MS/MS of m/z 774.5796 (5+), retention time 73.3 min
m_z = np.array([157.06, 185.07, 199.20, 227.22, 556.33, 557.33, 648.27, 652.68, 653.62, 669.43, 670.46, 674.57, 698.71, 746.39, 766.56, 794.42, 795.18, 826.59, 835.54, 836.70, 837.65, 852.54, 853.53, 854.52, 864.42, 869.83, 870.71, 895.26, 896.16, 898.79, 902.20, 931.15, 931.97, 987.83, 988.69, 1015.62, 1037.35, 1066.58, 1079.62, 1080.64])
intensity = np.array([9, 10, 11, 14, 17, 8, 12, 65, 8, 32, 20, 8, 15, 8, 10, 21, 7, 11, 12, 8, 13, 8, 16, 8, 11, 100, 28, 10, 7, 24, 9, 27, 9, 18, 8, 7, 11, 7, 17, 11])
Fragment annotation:
* 852.54 = y_7
* 1015.62 = y_8
* 826.59 = y_15²⁺
* 895.26 = y_16²⁺
* 987.83 = y_18²⁺
* 1037.35 = y_19²⁺
* 746.39 = y_20³⁺
* 794.42 = y_22³⁺
* 869.83 = y_24³⁺
* 931.15 = y_26³⁺
* 556.33 = b_5
* 669.43 = b_6
* 766.56 = b_7
* 853.53 = b_8
* 1079.62 = b_10
* 652.68 = y_18-H2O³⁺
* 835.54 = b_8-H2O
* 898.79 = y_25³⁺ or b_17²⁺
* 557.33 = b_5+i
* 836.70 = b_8-H2O+i
* 854.52 = b_8+i
* 1080.64 = b_10+i
Interpretation: SFAHLLPSPEPSPEGSYVGQHSQGLGGHYADSYLKR, 90%
Molecular formula: C173H254N48O54 | Calculated monoisotopic mass: 3867.8605 Da | Share of listed intensity explained: 69% | Cleavages seen: 14 of 35 | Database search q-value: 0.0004 | Taxon: Homo sapiens | Residues the ladder does not order: S1-L5, P9-E10, P11-S12, P13-E14, G15-S16, G19-Q20, S22-H28, A30-R36

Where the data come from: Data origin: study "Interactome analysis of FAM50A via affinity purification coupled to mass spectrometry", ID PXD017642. Material from Homo sapiens was analysed. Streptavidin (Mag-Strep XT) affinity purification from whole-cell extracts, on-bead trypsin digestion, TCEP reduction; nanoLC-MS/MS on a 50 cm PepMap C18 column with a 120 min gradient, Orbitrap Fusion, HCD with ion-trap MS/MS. Sample details: strain: HEK-293T/17; material: cells, whole-cell extract; extract: streptavidin affinity purification, on-bead tryptic digest. Enzyme used for proteolysis: trypsin. The fragmentation method was HCD, and the measurements were made on Orbitrap Fusion. Fragment tolerance: 0.5 m/z.